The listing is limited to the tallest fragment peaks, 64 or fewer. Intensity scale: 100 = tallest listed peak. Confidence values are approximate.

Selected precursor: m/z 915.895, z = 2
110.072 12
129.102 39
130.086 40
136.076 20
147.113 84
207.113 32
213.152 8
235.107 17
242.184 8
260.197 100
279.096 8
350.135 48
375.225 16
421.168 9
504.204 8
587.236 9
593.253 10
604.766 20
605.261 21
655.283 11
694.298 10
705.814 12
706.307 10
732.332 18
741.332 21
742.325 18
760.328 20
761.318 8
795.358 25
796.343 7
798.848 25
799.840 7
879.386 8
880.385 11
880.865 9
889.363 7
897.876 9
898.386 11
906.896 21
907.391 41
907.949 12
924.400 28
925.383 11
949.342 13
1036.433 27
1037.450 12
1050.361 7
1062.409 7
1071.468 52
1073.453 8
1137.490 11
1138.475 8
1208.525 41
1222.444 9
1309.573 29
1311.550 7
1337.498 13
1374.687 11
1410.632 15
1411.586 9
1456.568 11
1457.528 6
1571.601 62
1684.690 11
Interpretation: AYDATTHFETTCDDIK
Posterior probability: 99%
Runners-up: none close
Calculated monoisotopic mass: 1829.7778 Da
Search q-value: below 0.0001
Protein: Rab GDP dissociation inhibitor beta (Gdi2, Q61598)
Residues: 403-418
Residues the ladder does not order: C12-D13
Assigned peaks: 260.197 y2, 147.113 y1, 1571.601 b14, 1071.468 y9, 350.135 b3, 907.391 b8, 1208.525 y10, 130.086 y1-NH3, 129.102 y1-H2O, 207.113 a2, 1309.573 y11, 924.400 y8, 1036.433 b9, 798.848 y14^2, 795.358 y7, 741.332 y13^2, 605.261 b6-H2O, 906.896 parent-H2O^2, 136.076 immonium Y, 604.766 y10^2, 760.328 b7, 732.332 y13-H2O^2, 742.325 b7-H2O, 235.107 b2, 375.225 y3, 1410.632 y12, 110.072 immonium H, 705.814 y12^2, 1684.690 b15, 880.385 y15^2, 1456.568 b13, 1137.490 b10, 655.283 y11^2, 694.298 y6, 593.253 y5, 421.168 b4, 279.096 int YD, 242.184 y2-H2O, 504.204 b5-H2O

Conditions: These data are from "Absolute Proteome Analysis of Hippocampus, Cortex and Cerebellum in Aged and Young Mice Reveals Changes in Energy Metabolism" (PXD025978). Species: Mus musculus. Experimental condition: strain: C57BL/10J; extract: SDS lysate, MED FASP LysC and trypsin digest. Protein digestion was performed with trypsin. Instrument: Q Exactive HF (fragmentation by HCD).